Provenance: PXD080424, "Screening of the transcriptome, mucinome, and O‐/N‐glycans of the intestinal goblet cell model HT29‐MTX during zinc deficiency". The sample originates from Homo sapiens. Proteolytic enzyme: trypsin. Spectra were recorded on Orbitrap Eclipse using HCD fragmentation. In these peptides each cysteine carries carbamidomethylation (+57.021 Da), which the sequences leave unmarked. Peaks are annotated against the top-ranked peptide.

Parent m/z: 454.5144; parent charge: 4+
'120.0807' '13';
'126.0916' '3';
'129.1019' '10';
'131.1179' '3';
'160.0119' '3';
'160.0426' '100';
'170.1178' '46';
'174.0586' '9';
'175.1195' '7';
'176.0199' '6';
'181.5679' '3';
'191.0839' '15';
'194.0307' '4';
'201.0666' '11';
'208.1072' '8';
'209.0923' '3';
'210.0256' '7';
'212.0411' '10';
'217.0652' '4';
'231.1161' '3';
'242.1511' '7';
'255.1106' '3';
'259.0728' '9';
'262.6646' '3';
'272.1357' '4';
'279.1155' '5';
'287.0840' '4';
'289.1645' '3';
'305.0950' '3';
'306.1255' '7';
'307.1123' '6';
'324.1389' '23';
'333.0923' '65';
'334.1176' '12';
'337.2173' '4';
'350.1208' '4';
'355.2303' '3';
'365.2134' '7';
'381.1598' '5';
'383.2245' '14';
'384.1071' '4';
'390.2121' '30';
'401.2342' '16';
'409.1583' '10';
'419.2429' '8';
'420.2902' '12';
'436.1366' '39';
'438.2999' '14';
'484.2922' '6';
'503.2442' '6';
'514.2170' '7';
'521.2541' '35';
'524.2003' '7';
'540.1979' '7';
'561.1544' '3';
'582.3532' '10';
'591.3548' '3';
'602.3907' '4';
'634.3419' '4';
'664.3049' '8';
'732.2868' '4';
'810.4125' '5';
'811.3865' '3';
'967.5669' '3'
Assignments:
y1 +R: 175.1195
y2 +N: 289.1645
y3 +T: 390.2121
y4 +M: 521.2541
y5 +I: 634.3419
b2 +LQ: 242.1511
b3 +L: 355.2303
b8: 967.5669
b8^2: 484.2922
b10^2 +LT: 591.3548
y2-NH3: 272.1357
y4-H2O: 503.2442
b3-H2O: 337.2173
b7-NH3^2: 419.2429
b10-H2O^2: 582.3532
Imm-F: 120.0807
Sequences that fit:
1. LQLKHFSLLTIMTNR 0.99
Modified residues: none | Chemical formula: C82H139N23O21S | Monoisotopic mass: 1814.0237 Da | Intensity explained: 21% | Bond coverage: 8 of 14 | Species: Bos taurus | Precursor neutral mass: 1814.028 Da | Order not shown by the fragments: L1-Q2, K4-L8, L9-T10